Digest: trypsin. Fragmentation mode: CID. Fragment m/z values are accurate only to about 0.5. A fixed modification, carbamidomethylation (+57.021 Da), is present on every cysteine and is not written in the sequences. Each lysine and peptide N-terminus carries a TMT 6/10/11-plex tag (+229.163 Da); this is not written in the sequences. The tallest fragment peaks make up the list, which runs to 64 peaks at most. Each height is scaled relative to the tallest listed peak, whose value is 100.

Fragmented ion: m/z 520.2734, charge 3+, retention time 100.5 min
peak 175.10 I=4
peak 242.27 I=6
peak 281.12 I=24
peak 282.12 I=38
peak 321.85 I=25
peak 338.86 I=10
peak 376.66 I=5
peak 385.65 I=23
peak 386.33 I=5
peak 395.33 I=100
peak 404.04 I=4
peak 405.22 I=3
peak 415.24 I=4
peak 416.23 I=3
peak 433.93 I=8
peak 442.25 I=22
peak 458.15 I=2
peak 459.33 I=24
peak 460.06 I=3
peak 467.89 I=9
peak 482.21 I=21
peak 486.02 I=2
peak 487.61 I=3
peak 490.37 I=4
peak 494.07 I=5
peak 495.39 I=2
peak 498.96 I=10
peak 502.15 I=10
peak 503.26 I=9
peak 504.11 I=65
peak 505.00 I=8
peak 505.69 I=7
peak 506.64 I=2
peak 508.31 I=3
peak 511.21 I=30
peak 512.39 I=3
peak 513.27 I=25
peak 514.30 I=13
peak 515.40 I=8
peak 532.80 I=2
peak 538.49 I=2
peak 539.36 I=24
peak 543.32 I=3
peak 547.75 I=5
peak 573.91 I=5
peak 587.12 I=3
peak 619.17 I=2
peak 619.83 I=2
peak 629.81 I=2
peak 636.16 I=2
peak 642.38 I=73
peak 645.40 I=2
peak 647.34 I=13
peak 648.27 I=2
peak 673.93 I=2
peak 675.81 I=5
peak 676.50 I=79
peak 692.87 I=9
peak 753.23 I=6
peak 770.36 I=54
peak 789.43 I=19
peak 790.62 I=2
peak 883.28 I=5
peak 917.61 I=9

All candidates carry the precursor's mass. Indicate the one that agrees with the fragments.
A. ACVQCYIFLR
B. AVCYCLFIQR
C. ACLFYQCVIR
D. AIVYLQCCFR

Option D.

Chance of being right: 99%
Annotated peaks: y1 (175.10); y4++ (321.85); b4++ (338.86); y5++ (385.65); b5++ (395.33); y6++ (442.25); b6++ (459.33); y3 (482.21); b3-H2O (495.39); b3 (513.27); b7++ (539.36); y9++ (629.81); y4 (642.38); b4 (676.50); b9++ (692.87); y5 (770.36); b5 (789.43); b5 isotope (790.62); y6 (883.28); b6 (917.61)